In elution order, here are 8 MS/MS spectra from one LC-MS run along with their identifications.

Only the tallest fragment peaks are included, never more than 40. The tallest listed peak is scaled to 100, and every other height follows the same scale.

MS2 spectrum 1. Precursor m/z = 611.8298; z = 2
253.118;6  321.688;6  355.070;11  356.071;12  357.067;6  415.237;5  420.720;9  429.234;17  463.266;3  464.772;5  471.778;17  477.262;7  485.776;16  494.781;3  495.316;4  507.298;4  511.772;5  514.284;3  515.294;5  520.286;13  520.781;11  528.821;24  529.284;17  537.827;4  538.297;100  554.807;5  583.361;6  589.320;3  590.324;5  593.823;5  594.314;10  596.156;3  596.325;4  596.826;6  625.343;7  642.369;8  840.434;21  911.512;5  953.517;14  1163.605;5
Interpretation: RRLSESQLSF - probable
Error: -1.3 ppm; Explained intensity: 33%; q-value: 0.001
Fragment ions: 253.118 -> y2; 642.369 -> b5; 321.688 -> b5++; 429.234 -> b7++; 485.776 -> b8++; 495.316 -> b4-H2O; 625.343 -> b5-NH3; 840.434 -> b7-NH3; 420.720 -> b7-NH3++; 953.517 -> b8-NH3; 477.262 -> b8-NH3++; 520.286 -> b9-H2O++; 520.781 -> b9-NH3++

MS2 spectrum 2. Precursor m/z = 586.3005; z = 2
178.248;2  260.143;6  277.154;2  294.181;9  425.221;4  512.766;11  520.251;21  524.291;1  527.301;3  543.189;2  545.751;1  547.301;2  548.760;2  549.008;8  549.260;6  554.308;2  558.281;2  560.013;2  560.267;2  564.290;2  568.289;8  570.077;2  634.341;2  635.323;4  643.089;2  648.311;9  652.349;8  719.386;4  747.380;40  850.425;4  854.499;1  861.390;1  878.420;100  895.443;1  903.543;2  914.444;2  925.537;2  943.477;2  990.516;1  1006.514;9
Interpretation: TRFDQVMKF - secure
Error: +0.8 ppm; Explained intensity: 76%; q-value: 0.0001
Fragment ions: 294.181 -> y2; 425.221 -> y3; 524.291 -> y4; 652.349 -> y5; 914.444 -> y7; 520.251 -> b4; 648.311 -> b5; 747.380 -> b6; 878.420 -> b7; 1006.514 -> b8; 277.154 -> y2-NH3; 635.323 -> y5-NH3; 861.390 -> b7-NH3; 719.386 -> a6; 850.425 -> a7; 260.143 -> int(MK)

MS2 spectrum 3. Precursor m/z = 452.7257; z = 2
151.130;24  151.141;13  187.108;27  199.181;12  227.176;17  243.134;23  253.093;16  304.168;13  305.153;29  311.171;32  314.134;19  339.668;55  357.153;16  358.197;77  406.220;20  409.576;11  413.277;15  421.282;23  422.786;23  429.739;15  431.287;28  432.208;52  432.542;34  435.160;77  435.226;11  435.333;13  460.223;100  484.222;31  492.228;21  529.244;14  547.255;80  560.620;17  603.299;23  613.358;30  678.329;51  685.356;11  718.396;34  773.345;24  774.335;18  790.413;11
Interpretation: GLMSASPEL - secure
Error: -0.4 ppm; Explained intensity: 31%; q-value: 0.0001
Fragment ions: 358.197 -> y3; 603.299 -> y6; 460.223 -> b5; 547.255 -> b6; 773.345 -> b8; 243.134 -> y2-H2O; 529.244 -> b6-H2O; 314.134 -> int(SPE)
Probable co-eluting peptide: LLPPPPCPA, charge 2, m/z 452.75; its peaks: 187.108 -> y2; 227.176 -> b2; 421.282 -> b4; 484.222 -> y5; 678.329 -> y7; 718.396 -> b7

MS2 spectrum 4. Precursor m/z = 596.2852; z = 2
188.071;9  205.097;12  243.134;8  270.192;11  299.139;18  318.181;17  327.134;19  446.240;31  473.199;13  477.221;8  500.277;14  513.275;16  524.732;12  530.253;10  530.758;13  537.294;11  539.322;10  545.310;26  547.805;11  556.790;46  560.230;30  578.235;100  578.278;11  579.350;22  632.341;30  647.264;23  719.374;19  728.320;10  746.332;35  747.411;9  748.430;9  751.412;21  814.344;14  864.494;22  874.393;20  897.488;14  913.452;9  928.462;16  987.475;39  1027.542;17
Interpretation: SEQQSSVQLW - secure
Error: -0.8 ppm; Explained intensity: 41%; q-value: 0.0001
Fragment ions: 205.097 -> y1; 318.181 -> y2; 446.240 -> y3; 545.310 -> y4; 632.341 -> y5; 719.374 -> y6; 473.199 -> b4; 560.230 -> b5; 647.264 -> b6; 746.332 -> b7; 874.393 -> b8; 987.475 -> b9; 327.134 -> b3-H2O; 728.320 -> b7-H2O

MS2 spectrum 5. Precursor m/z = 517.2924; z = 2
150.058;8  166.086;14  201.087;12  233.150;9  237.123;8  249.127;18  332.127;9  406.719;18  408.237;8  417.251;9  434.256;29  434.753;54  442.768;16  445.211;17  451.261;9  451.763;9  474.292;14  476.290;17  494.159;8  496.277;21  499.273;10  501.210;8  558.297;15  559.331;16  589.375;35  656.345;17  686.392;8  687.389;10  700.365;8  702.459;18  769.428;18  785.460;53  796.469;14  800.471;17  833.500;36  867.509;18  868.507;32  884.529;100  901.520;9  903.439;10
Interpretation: AEMILKVVM - secure
Error: -0.9 ppm; Explained intensity: 55%; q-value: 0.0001
Fragment ions: 150.058 -> y1; 249.127 -> y2; 476.290 -> y4; 589.375 -> y5; 702.459 -> y6; 833.500 -> y7; 417.251 -> y7++; 201.087 -> b2; 332.127 -> b3; 445.211 -> b4; 558.297 -> b5; 686.392 -> b6; 785.460 -> b7; 884.529 -> b8; 442.768 -> b8++; 867.509 -> b8-NH3; 434.256 -> b8-NH3++

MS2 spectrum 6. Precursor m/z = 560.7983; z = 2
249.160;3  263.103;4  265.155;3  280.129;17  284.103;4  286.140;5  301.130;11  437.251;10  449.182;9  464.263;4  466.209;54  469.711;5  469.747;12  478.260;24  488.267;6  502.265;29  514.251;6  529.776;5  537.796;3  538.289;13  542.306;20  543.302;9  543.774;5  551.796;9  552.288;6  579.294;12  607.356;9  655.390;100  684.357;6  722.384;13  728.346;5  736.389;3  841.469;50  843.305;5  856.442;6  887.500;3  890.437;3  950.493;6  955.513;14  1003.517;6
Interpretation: ARSNLIWNF - secure
Error: -0.4 ppm; Explained intensity: 66%; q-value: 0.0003
Fragment ions: 280.129 -> y2; 466.209 -> y3; 579.294 -> y4; 542.306 -> b5; 655.390 -> b6; 841.469 -> b7; 955.513 -> b8; 478.260 -> b8++; 263.103 -> y2-NH3; 449.182 -> y3-NH3; 469.747 -> b8-NH3++; 551.796 -> p-H2O++; 552.288 -> p-NH3++; 301.130 -> int(WN)
Probable co-eluting peptide: GLDVEDVKFV, charge 2, m/z 560.80; its peaks: 265.155 -> y2; 286.140 -> b3; 514.251 -> b5; 728.346 -> b7; 736.389 -> y6; 856.442 -> b8; 1003.517 -> b9

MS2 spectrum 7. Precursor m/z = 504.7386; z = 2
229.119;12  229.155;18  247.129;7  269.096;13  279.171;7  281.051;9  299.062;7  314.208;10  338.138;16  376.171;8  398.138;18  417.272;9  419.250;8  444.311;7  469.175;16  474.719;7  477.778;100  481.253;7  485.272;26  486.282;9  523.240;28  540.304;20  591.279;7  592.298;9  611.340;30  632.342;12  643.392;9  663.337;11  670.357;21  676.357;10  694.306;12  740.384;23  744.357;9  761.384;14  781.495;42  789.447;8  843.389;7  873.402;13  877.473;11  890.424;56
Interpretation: TLPEVAECF - secure
Error: -0.7 ppm; Explained intensity: 19%; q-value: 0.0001
Fragment ions: 269.096 -> y2; 398.138 -> y3; 469.175 -> y4; 540.304 -> b5; 611.340 -> b6; 740.384 -> b7; 843.389 -> b8
Probable co-eluting peptide: SLLGNFEEV, charge 2, m/z 504.26; its peaks: 247.129 -> y2; 314.208 -> b3; 376.171 -> y3; 485.272 -> b5; 523.240 -> y4; 632.342 -> b6; 694.306 -> y6; 761.384 -> b7; 890.424 -> b8

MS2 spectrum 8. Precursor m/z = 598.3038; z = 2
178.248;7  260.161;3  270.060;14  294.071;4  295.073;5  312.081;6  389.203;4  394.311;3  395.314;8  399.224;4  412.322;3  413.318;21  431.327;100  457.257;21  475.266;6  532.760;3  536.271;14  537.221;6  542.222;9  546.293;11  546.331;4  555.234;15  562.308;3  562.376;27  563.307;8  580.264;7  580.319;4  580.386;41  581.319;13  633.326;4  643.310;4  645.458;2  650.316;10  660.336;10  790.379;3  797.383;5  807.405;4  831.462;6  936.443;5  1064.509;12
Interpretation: GLLDFNFEQL - secure
Error: +0.8 ppm; Explained intensity: 20%; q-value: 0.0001
Fragment ions: 260.161 -> y2; 389.203 -> y3; 536.271 -> y4; 650.316 -> y5; 797.383 -> y6; 399.224 -> b4; 546.293 -> b5; 660.336 -> b6; 807.405 -> b7; 936.443 -> b8; 1064.509 -> b9; 643.310 -> b6-NH3; 790.379 -> b7-NH3

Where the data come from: The specimen is from Homo sapiens. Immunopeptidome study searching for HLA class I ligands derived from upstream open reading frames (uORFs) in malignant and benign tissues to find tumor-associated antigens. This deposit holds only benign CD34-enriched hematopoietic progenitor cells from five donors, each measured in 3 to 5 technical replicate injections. HLA class I immunoaffinity purification with pan-HLA antibody W6/32 from CD34-enriched progenitor cells; peptides separated on 25 cm PepMap nano-LC column, 90 min gradient, Orbitrap Fusion Lumos, data-dependent top-speed CID, m/z 400–650. The peptides were analyzed without enzymatic digestion. Fragmentation by CID.